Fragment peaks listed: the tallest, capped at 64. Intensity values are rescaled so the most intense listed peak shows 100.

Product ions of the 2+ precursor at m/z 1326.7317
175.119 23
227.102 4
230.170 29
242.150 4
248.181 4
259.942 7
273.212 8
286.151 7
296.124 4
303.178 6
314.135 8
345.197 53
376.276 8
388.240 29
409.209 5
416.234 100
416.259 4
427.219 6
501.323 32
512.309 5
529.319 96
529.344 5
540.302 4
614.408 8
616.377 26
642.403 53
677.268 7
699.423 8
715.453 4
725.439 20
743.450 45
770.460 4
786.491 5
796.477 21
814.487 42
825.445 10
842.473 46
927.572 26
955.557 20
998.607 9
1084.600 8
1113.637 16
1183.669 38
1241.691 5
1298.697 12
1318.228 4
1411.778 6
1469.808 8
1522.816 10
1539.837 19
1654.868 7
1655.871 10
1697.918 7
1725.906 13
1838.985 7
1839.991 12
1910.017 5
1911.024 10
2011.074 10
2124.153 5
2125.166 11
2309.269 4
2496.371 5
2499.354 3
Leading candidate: [+229.1629]-DAILTALADQLDVEIPESLLQR
Confidence: 99%
Modified residues: a TMT 6/10/11-plex tag on the N-terminus; Molecular formula: C114[13C]4H199N28[15N]O39; Theoretical neutral mass: 2651.4585 Da; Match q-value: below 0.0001; Neutral mass: 2651.449 Da
What each peak is:
y1+	175.119
int PE	227.102
tag ion	230.170
int QL	242.150
y2-NH3+	286.151
int PES-H2O	296.124
y2+	303.178
int PES	314.135
b1+	345.197
a2+	388.240
b2+	416.234
y3+	416.259
int IPES	427.219
a3+	501.323
b3+	529.319
y4+	529.344
int PESLL	540.302
a4+	614.408
y5+	616.377
b4+	642.403
a5+	715.453
b5-H2O+	725.439
b5+	743.450
a6+	786.491
b6-H2O+	796.477
b6+	814.487
y7-NH3+	825.445
y7+	842.473
b7+	927.572
y8+	955.557
b8+	998.607
y9+	1084.600
b9+	1113.637
y10+	1183.669
b10+	1241.691
y11+	1298.697
parent-NH3++	1318.228
y12+	1411.778
b12+	1469.808
y13-NH3+	1522.816
y13+	1539.837
y14+	1654.868
y14+ isotope	1655.871
b14+	1697.918
y15+	1725.906
y16+	1838.985
y16+ isotope	1839.991
y17+	1910.017
y17+ isotope	1911.024
y18+	2011.074

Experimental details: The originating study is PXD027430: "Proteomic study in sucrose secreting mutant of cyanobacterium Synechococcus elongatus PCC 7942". Sample species: Synechococcus elongatus PCC 7942 = FACHB-805. Recorded for this sample: strain: PCC 7942. Enzyme used for proteolysis: trypsin. Measurements were performed with Q Exactive HF as the instrument.